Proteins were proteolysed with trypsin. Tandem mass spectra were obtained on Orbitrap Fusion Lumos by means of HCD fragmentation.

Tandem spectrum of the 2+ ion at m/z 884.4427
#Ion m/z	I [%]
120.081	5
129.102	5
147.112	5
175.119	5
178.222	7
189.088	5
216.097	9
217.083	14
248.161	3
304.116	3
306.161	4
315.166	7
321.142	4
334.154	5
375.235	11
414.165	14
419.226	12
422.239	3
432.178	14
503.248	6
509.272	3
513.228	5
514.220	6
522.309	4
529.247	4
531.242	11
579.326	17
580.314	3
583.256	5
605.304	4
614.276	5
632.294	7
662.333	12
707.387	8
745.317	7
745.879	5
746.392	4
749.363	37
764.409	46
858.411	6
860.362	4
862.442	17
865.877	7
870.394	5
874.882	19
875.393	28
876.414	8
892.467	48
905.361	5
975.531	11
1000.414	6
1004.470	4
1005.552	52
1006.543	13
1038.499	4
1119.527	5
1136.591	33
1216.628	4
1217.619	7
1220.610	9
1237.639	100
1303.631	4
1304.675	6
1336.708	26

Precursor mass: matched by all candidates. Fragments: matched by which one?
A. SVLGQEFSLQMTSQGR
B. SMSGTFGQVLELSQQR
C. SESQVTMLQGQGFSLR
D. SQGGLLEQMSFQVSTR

C, i.e. SESQVTMLQGQGFSLR.

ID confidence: very high
Peak assignments:
ion	m/z
y11	1237.639
y9	1005.552
y8	892.467
y7	764.409
y10	1136.591
y12	1336.708
y5	579.326
b2	217.083
b4-H2O	414.165
b4	432.178
b5	531.242
y3	375.235
internal SQ	216.097
y11-NH3	1220.610
y6	707.387
b8	876.414
b7-H2O	745.317
b6	632.294
internal SQV	315.166
b8-H2O	858.411
b5-NH3	514.220
a5	503.248
a2	189.088
b5-H2O	513.228
b6-H2O	614.276
immonium F	120.081
y1	175.119
b9	1004.470
y7-H2O	746.392
y4	522.309
b3	304.116